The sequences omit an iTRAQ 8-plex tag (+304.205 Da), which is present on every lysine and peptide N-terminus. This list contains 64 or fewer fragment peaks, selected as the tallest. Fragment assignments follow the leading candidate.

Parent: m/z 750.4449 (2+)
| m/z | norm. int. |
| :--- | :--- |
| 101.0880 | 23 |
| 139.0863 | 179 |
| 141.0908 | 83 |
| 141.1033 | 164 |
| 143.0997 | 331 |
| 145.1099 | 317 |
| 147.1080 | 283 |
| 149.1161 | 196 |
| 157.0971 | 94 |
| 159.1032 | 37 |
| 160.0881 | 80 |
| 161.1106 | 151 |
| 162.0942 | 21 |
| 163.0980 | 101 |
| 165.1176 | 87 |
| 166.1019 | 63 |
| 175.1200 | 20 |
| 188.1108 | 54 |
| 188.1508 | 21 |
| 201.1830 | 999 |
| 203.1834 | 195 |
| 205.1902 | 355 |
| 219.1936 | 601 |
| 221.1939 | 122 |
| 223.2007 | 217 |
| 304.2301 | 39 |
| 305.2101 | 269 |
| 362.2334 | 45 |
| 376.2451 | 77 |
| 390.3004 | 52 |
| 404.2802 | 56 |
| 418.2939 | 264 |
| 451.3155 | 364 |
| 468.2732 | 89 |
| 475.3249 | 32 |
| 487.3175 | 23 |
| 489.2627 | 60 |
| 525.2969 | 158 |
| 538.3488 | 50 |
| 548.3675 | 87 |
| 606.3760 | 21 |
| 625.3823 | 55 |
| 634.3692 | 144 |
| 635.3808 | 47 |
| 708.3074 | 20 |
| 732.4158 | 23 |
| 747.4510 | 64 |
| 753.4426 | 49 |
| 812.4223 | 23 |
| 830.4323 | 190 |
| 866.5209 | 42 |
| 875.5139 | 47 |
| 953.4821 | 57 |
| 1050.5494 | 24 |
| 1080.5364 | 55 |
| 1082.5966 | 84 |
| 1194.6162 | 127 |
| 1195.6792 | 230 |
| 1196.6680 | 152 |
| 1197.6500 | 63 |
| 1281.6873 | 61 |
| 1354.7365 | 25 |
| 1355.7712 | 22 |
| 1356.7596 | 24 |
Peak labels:
tag ion: 305.2101
a1: 390.3004
b1: 418.2939
y1: 451.3155
b2-H2O: 487.3175
y2: 538.3488
a3: 606.3760
y3: 625.3823
b3: 634.3692
b4: 747.4510
y4: 753.4426
y5: 866.5209
b5: 875.5139
y7: 1082.5966
What it could be:
1) LSEIQSSK (almost certain)
PTMs: only the fixed ones | Elemental formula: C51[13C]14H114N16[15N]2O21 | Monoisotopic mass: 1498.8816 Da | Mass error: -4.3 ppm | Neutral mass: 1498.875 Da | Residues whose order the peaks leave open: S2-E3

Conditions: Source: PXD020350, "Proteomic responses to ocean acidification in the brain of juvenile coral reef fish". Species: Acanthochromis polyacanthus. Recorded for this sample: material: whole brain; time: juvenile, 5 weeks old; extract: protein, tryptic peptides, SCX fractionated; mixed channels: control and elevated CO2 (short-term, long-term, inter-generational) for sensitive and tolerant parental phenotypes. The proteins underwent trypsin digestion. Spectra from Q Exactive HF.